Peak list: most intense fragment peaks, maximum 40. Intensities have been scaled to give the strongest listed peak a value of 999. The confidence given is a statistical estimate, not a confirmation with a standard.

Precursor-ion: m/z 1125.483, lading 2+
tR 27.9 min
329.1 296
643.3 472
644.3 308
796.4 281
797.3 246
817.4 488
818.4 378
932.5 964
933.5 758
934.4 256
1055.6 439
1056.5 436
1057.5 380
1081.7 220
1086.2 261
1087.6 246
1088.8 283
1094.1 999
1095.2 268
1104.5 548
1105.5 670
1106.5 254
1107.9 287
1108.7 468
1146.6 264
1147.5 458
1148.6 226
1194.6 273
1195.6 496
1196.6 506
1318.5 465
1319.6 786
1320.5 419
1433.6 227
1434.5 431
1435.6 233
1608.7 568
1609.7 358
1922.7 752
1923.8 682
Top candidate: SSRLEEDDGDVAMSDAQDGPR
Match confidence: 90%
Modified residues: none
Calculated mass: 2248.9502 Da
Matched intensity: 24%
Bond coverage: 6 of 20
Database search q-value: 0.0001
Protein match: Nuclear RNA export factor 1 (NXF1, Q9UBU9)
Protein's organism: Homo sapiens
Neutral mass: 2248.951 Da
Order taken from the database: S2-D7, G9-D10, V11-D15, A16-D18, G19-R21
What each peak is:
y3 329.1
y6 643.3
b7 817.4
b8 932.5
y20^2 1081.7
b10-NH3 1087.6
b10 1104.5
y11 1146.6
y13 1318.5
y14 1433.6

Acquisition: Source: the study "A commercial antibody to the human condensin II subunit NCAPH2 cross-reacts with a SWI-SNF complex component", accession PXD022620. The sample was sourced from Homo sapiens. Conditions of this sample: extract: on-bead tryptic digest of immunoprecipitate; method: Orbitrap Fusion Lumos, 50 cm C18 column. Enzymatic digestion was performed using trypsin. Tandem mass spectra were obtained by CID. MS2 resolution: low (0.5 m/z tolerance).